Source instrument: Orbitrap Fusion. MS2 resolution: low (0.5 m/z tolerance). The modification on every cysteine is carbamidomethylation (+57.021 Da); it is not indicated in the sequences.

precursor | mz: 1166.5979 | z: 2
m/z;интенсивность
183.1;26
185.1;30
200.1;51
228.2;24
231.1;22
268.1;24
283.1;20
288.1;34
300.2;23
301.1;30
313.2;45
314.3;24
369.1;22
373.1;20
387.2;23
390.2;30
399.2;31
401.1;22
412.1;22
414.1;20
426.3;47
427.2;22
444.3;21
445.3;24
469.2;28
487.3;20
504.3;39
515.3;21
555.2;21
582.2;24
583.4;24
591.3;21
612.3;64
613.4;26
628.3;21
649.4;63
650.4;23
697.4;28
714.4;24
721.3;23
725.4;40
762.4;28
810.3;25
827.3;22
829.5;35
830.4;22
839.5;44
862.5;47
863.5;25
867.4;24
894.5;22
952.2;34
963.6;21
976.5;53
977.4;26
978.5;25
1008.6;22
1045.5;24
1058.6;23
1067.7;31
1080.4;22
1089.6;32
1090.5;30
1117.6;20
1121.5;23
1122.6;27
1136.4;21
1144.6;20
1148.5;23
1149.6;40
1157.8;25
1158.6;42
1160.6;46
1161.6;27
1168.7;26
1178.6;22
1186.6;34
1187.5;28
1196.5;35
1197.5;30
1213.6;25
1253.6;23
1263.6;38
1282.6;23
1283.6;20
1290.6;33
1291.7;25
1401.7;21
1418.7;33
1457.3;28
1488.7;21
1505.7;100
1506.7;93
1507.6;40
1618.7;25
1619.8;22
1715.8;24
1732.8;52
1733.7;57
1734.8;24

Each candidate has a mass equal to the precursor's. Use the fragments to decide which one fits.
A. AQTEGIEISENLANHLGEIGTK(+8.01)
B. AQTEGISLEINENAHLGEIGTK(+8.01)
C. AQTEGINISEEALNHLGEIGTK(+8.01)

AQTEGINISEEALNHLGEIGTK(+8.01), listed as C.

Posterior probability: 99%
Annotation: {"b2-NH3": 183.1, "b2": 200.1, "b3-H2O": 283.1, "b3": 301.1, "y3": 313.2, "b4-H2O": 412.1, "y4": 426.3, "b5-H2O": 469.2, "b5": 487.3, "b6-H2O": 582.2, "y6": 612.3, "y6 isotope": 613.4, "b7-NH3": 697.4, "b7": 714.4, "y7": 725.4, "b8-NH3": 810.3, "b8": 827.3, "y8": 862.5, "y8 isotope": 863.5, "y18++": 952.2, "y9": 976.5, "y9 isotope": 977.4, "y10": 1089.6, "a11": 1144.6, "precursor-H2O++": 1157.8, "precursor-NH3++": 1158.6, "y11": 1160.6, "y11 isotope": 1161.6, "y13-NH3": 1401.7, "y13": 1418.7, "y14": 1505.7, "y14 isotope": 1506.7, "y15": 1618.7, "y15 isotope": 1619.8, "y16-NH3": 1715.8, "y16": 1732.8, "y16 isotope": 1733.7}